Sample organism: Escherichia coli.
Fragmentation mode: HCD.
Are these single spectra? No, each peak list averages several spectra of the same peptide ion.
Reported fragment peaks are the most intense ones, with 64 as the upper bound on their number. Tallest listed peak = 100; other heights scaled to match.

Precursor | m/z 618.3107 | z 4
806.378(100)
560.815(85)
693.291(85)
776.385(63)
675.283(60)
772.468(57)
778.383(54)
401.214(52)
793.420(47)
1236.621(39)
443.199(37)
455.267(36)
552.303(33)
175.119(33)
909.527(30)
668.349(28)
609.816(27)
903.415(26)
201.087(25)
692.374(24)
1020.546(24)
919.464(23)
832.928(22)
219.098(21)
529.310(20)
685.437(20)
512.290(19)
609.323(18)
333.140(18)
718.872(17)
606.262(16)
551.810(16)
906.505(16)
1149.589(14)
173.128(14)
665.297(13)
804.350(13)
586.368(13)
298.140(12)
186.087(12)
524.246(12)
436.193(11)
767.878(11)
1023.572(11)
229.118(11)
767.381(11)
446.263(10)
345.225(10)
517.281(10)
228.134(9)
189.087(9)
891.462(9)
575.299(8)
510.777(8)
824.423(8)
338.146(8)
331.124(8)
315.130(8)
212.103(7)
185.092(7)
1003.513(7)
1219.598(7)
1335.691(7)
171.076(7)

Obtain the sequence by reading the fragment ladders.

The precursor's neutral mass is 2469.214 Da, given m/z 618.3107 and charge 4+.

y ladder, starting at 19.018 for water plus a proton, read from the C-terminus:
y1 175.119: +156.101 = R
y3 401.214: +226.095 = possibly E + P
y4 529.310: +128.096 = K
y5 692.374: +163.064 = Y
y6 793.420: +101.046 = T
y7 906.505: +113.085 = L/I
y8 1020.546: +114.041 = N
y9 1149.589: +129.043 = E
y10 1236.621: +87.032 = S
y11 1335.691: +99.070 = V
What remains between the final y ion and the whole peptide (MH+)? 1134.53 = residues left unassigned

The b series is read from the N-terminus and starts from a proton (1.007):
b? 443.199: +442.192 = residues left unassigned
b? 606.262: +163.063 = Y
b? 693.291: +87.029 = S
b? 806.378: +113.087 = L/I
b? 919.464: +113.086 = L/I

From b 919.464, y 1335.691 and the neutral mass: 216.07 = possibly D + T, or E + S

These steps get as far as {442.192}YSLL{216.07}VSENLTYK{226.095}R, leaving the gaps open. L = Leu or Ile.

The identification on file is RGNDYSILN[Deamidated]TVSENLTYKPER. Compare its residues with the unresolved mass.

Gap 442.192 -> RGND (442.192)
Gap 216.07 -> N[Deamidated]T (216.075)
Gap 226.095 -> PE (226.095)
Its calculated mass is 2469.214 Da, and the precursor gives 2469.214.

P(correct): 0.99
Matched peaks: 175.119 [y1]; 228.134 [internal NL]; 229.118 [internal LN[Deamidated]]; 331.124 [internal SEN]; 338.146 [b6-H2O(2+)]; 401.214 [y3]; 443.199 [b4]; 510.777 [y8(2+)]; 529.310 [y4]; 575.299 [y9(2+)]; 606.262 [b5]; 665.297 [a6]; 668.349 [y11(2+)]; 675.283 [b6-H2O]; 692.374 [y5]; 693.291 [b6]; 718.872 [y12(2+)]; 767.381 [y13-H2O(2+)]; 767.878 [y13-NH3(2+)]; 776.385 [y13(2+)]; 778.383 [a7]; 793.420 [y6]; 806.378 [b7]; 832.928 [y14(2+)]; 891.462 [a8]; 906.505 [y7]; 919.464 [b8]; 1003.513 [y8-NH3]; 1020.546 [y8]; 1149.589 [y9]; 1219.598 [y10-NH3]; 1236.621 [y10]; 1335.691 [y11]